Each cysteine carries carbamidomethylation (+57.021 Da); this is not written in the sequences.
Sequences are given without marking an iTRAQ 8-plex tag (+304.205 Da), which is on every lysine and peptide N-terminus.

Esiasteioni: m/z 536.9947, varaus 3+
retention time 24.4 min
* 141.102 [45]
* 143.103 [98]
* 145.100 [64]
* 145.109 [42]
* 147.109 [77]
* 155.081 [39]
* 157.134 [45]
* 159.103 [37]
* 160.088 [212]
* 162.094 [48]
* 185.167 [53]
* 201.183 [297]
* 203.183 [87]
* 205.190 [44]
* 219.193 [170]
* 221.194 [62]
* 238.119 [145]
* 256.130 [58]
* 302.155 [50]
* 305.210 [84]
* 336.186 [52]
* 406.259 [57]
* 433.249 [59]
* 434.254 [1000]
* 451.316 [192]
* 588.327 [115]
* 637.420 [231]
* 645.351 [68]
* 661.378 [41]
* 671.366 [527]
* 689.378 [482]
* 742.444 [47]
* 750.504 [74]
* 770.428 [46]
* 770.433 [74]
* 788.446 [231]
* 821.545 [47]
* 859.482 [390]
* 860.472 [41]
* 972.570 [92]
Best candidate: EPGTVALVSK (99%)
Modifications: only the fixed ones; Cleavages seen: 7 of 9; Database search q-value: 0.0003; From protein: GrpE protein homolog 1, mitochondrial (Grpel1, Q99LP6); Taxon: Mus musculus; Observed mass: 1607.962 Da; Residues whose order the peaks leave open: P2-G3, V8-S9
Labelled peaks:
451.32 y1
637.42 y3
750.50 y4
821.55 y5
434.25 b1
588.33 b3
689.38 b4
788.45 b5
859.48 b6
972.57 b7
671.37 b4-H2O
770.43 b5-H2O
406.26 a1
661.38 a4
155.08 internal PG
238.12 internal PGT-H2O
256.13 internal PGT
305.21 tag ion

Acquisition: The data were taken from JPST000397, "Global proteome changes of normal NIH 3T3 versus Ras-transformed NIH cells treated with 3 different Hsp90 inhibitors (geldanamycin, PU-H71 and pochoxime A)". Biological source: Mus musculus. An isogenic pair of normal and Ras-transformed NIH-3T3 mouse fibroblasts was used to test how three chemically different Hsp90 inhibitors (geldanamycin, PU-H71, pochoxime A) change the proteome, and whether transformed cells are more sensitive. Cells were treated at IC25 doses or with DMSO for 24 h, and the eight conditions were multiplexed with iTRAQ 8-plex in three biological experiments, each fractionated before LC-MS/MS. Sample conditions: material: cultured fibroblast cells; time: 24 h treatment; medium: DMEM with 10% fetal bovine serum; mixed in run: normal NIH-3T3 and Ras-transformed NIH-3T3 cells treated with vehicle (DMSO), geldanamycin, PU-H71 or pochoxime A. The protease here was trypsin. The mass spectrometer was TripleTOF 5600.